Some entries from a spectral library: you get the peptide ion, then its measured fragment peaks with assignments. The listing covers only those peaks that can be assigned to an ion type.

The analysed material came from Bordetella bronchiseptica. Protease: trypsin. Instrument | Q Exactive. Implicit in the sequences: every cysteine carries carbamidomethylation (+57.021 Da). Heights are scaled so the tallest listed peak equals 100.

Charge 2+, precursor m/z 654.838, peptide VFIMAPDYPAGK
120.081	100	Imm-F
129.103	27	y1-H2O
130.087	10	y1-NH3
136.076	42	Imm-Y
147.113	17	y1
186.124	6	y2-H2O
187.107	5	y2-NH3
203.085	8	internal-MA
204.135	12	y2
213.087	10	internal-PD
217.137	10	internal-IM-CO
219.149	43	a2
233.165	11	internal-FI-CO
245.131	9	internal-IM
247.145	54	b2
261.159	10	internal-FI
275.173	8	y3
284.124	8	internal-APD
360.227	6	b3
372.224	44	y4
376.152	9	internal-PDY
535.286	10	y5
747.365	25	y7
818.405	12	y8
949.446	11	y9
Match confidence: 0.99

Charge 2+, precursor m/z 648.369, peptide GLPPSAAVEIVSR
112.087	7	Imm-R-NH3
143.118	18	a2
158.092	7	y1-NH3
171.113	12	b2
175.119	38	y1
256.129	8	internal-PSA
282.146	7	internal-PPS
327.166	10	internal-PSAA
361.221	7	y3
474.305	8	y4
514.793	23	y10 2+
563.317	100	y11 2+
603.348	19	y5
702.416	18	y6
773.453	20	y7
844.489	17	y8
931.521	38	y9
1028.575	70	y10
Match confidence: 0.99

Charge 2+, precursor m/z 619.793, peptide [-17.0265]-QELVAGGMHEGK
101.071	30	Imm-Q
110.072	100	Imm-H
129.102	63	y1-H2O
130.087	54	y1-NH3
147.113	51	y1
186.125	14	y2-H2O
204.134	12	y2
326.171	12	a3
354.166	29	b3
393.676	13	y8 2+
470.233	19	y4
715.324	22	y7
786.355	46	y8
885.435	11	y9
Match confidence: 0.99

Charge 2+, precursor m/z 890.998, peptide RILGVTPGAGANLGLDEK
129.102	73	y1-H2O
130.086	39	y1-NH3
143.118	7	internal-LG-CO
147.113	65	y1
171.113	10	internal-LG
200.139	7	internal-NL-CO
228.134	8	internal-NL
229.118	7	internal-LD
245.076	10	internal-DE
258.144	90	y2-H2O
276.155	100	y2
286.139	13	internal-GLD
354.178	8	internal-PGAGA
373.170	9	y3-H2O
383.276	11	b3
391.182	51	y3
415.183	7	internal-GLDE
461.776	8	b10 2+
468.218	15	internal-PGAGAN
504.266	18	y4
511.368	15	a5
539.365	36	b5
561.288	51	y5
612.420	17	a6
622.405	11	b6-H2O
640.413	75	b6
674.373	20	y6
788.416	13	y7
794.490	8	b8
837.532	11	a9
865.520	19	b9
882.494	13	parent-NH3 2+
916.474	8	y9
922.553	16	b10
965.588	13	a11
993.583	26	b11
1107.629	39	b12
1141.584	27	y12
1192.722	25	a13
1220.708	23	b13
1277.732	23	b14
1390.816	18	b15
1505.837	54	b16
1634.873	11	b17
Match confidence: 0.99

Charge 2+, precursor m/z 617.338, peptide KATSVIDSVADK
101.108	7	a1
129.103	100	y1-H2O
130.087	27	y1-NH3
147.113	45	y1
182.129	6	b2-H2O
183.114	8	b2-NH3
200.139	13	b2
262.140	16	y2
301.189	4	b3
333.177	17	y3
373.173	3	internal-DSVA
432.249	3	y4
469.278	3	b5-H2O
470.264	4	b5-NH3
487.286	5	b5
519.277	14	y5
608.332	4	parent-H2O 2+
634.303	10	y6
715.402	4	b7
747.390	14	y7
802.431	4	b8
846.453	4	y8
933.490	9	y9
1034.537	17	y10
1087.557	4	b11
1105.575	12	y11
Match confidence: 0.99

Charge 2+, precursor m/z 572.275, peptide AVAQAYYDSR
101.072	15	Imm-Q
112.087	9	Imm-R-NH3
136.076	63	Imm-Y
143.118	100	a2
158.093	13	y1-NH3
171.113	68	b2
172.109	7	internal-AQ-CO
175.119	30	y1
200.103	63	internal-AQ
207.113	23	internal-AY-CO
235.108	8	internal-AY
242.150	13	b3
245.125	6	y2-NH3
262.151	85	y2
271.140	11	internal-AQA
360.151	4	y3-NH3
370.209	4	b4
377.179	9	y3
523.212	4	y4-NH3
540.241	14	y4
703.304	32	y5
774.342	53	y6
885.374	12	y7-NH3
902.404	14	y7
973.437	40	y8
Match confidence: 0.99